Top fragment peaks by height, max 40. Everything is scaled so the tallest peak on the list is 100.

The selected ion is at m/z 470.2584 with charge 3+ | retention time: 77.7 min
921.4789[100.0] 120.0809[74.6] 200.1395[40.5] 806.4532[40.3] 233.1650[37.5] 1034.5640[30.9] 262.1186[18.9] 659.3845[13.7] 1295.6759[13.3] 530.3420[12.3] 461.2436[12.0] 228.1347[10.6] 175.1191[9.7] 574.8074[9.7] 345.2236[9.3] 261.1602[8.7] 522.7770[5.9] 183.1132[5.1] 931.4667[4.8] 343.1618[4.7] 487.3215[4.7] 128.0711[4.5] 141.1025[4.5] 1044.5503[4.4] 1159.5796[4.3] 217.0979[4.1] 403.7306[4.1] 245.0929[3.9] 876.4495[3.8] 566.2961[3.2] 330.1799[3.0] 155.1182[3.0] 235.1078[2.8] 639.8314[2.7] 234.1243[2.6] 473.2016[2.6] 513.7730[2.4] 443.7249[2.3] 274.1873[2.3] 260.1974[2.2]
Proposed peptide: LFNIDFEK(cam)AVR [0.90]
Chemical formula: C65H101N17O18 | Theoretical neutral mass: 1407.7510 Da | Intensity explained: 87% | Bonds covered: 10 of 10 | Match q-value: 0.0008
Ion assignments:
175.1191: y1
274.1873: y2
345.2236: y3
530.3420: y4
659.3845: y5
806.4532: y6
403.7306: y6²⁺
921.4789: y7
461.2436: y7²⁺
1034.5640: y8
574.8074: y9²⁺
1295.6759: y10
261.1602: b2
566.2961: y9-NH3²⁺
639.8314: y10-NH3²⁺
233.1650: a2
200.1395: int NI-CO
228.1347: int NI
234.1243: int FN-CO
262.1186: int FN
343.1618: int NID
120.0809: imm F

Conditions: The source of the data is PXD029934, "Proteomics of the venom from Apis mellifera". Organism of origin: Apis mellifera. Sample details: material: crude venom. The protease here was trypsin. The experiment used Q Exactive HF-X as its mass spectrometer.